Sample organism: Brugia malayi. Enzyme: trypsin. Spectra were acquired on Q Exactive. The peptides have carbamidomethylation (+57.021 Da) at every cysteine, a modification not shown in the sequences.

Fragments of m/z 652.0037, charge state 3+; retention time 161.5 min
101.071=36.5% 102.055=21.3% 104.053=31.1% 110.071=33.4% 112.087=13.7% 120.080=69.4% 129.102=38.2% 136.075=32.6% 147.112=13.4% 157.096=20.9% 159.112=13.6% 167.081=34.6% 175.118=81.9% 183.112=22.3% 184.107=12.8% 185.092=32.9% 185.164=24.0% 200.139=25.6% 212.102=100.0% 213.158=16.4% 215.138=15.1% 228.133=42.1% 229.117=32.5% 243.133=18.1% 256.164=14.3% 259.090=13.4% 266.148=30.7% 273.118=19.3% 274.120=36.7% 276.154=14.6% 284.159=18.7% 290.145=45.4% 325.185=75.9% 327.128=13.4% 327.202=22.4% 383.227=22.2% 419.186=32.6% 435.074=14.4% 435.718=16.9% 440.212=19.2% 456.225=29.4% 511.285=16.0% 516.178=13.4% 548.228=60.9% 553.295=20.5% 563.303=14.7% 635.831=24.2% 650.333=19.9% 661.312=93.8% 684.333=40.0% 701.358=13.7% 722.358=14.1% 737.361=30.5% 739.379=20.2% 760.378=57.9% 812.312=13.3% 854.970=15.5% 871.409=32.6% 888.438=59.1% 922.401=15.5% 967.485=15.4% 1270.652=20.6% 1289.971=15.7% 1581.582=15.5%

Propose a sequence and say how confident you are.
LDPNLMPSVVQVIEEDR, probability 99%

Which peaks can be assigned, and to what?
* 101.071 = Imm-Q
* 102.055 = Imm-E
* 104.053 = Imm-M
* 112.087 = Imm-R-NH3
* 175.118 = y1
* 229.117 = b2
* 266.148 = internal PSV-H2O
* 273.118 = y2-NH3
* 284.159 = internal PSV
* 290.145 = y2
* 325.185 = internal PNL
* 327.128 = internal DPN
* 327.202 = internal VVQ
* 383.227 = internal PSVV
* 419.186 = y3
* 435.718 = y7-H2O^2+
* 440.212 = b4
* 456.225 = internal PNLM
* 511.285 = internal PSVVQ
* 548.228 = y4
* 553.295 = b5
* 635.831 = y11^2+
* 661.312 = y5
* 684.333 = b6
* 701.358 = y12^2+
* 760.378 = y6
* 871.409 = y7-NH3
* 888.438 = y7
* 967.485 = b9
* 1270.652 = y11

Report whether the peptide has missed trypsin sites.
The peptide contains none.

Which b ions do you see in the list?
b2, b4, b5, b6 and b9.